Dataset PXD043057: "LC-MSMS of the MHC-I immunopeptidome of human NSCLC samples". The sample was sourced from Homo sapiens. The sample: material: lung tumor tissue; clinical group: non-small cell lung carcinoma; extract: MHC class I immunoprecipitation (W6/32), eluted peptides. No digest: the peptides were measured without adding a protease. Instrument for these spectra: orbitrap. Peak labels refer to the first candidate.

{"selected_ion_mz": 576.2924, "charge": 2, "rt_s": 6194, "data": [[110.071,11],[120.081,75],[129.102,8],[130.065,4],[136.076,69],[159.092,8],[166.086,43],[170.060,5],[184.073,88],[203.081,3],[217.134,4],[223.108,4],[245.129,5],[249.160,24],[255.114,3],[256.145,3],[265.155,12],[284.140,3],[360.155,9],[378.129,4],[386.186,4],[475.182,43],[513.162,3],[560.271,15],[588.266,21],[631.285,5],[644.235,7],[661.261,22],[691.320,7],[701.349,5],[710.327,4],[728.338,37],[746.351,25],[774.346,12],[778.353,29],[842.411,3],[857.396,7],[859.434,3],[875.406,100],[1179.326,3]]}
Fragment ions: {"y1": 166.09, "y2": 265.16, "b2": 284.14, "b5": 661.26, "b6": 774.35, "a2": 256.15, "a6": 746.35, "PFD internal": 360.16, "FDD internal": 378.13, "PFDD internal": 475.18, "PFDDI internal": 588.27, "PFDDII internal": 701.35, "F immonium": 120.08, "W immonium": 159.09}
Ranking: {"WPFDDIIVF": "99%"}
Mods: none
Molecular formula: C59H78N10O14
Precursor error: +0.3 ppm
Cleavages seen: 5 of 8
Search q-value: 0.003
Organism: Homo sapiens
Observed mass: 1150.570 Da